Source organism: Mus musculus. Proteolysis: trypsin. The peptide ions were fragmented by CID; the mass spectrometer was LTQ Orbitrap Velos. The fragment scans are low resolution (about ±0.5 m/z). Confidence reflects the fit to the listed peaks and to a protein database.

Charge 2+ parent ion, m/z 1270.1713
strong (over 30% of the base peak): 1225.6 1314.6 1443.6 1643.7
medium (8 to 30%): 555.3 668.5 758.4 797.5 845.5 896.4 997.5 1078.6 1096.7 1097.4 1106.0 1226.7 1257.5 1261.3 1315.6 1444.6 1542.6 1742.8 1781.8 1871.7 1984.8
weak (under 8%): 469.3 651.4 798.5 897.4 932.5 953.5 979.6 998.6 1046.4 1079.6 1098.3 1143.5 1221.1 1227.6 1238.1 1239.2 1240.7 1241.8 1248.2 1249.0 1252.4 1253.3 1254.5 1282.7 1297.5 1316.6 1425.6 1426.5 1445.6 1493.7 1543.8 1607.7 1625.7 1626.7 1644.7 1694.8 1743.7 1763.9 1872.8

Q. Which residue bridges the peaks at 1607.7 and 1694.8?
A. For a gap of 87.1, the match is serine (S), with residue mass 87.0.

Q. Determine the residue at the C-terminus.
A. R, arginine.

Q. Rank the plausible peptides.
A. {"[TMT6plex]-VPEIEVTVEGPNNSSPQTSAVR": "firm, 99%"}

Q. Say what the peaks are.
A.
b3: 555.3
b4: 668.5
y7: 758.4
b5: 797.5
b5 M+1: 798.5
y8: 845.5
b6: 896.4
b6 M+1: 897.4
y9: 932.5
b7-H2O: 979.6
b7: 997.5
b7 M+1: 998.6
y10: 1046.4
b8-H2O: 1078.6
b8-H2O M+1: 1079.6
b8: 1096.7
y21^2: 1106.0
y11-NH3: 1143.5
b9: 1225.6
b9 M+1: 1226.7
y12: 1257.5
precursor-H2O^2: 1261.3
b10: 1282.7
y13-NH3: 1297.5
y13: 1314.6
y13 M+1: 1315.6
y14-H2O: 1425.6
y14: 1443.6
y14 M+1: 1444.6
b12: 1493.7
y15: 1542.6
y15 M+1: 1543.8
b13: 1607.7
y16-H2O: 1625.7
y16-NH3: 1626.7
y16: 1643.7
y16 M+1: 1644.7
b14: 1694.8
y17: 1742.8
y17 M+1: 1743.7
b15-H2O: 1763.9
b15: 1781.8
y18: 1871.7
y18 M+1: 1872.8
y19: 1984.8

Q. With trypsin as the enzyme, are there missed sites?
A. No.

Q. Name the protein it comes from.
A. General transcription factor II-I (Gtf2i, Q9ESZ8), residues 681 to 702.

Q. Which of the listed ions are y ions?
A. y7, y8, y9, y10, y12, y13, y14, y15, y16, y17, y18, y19 and y21.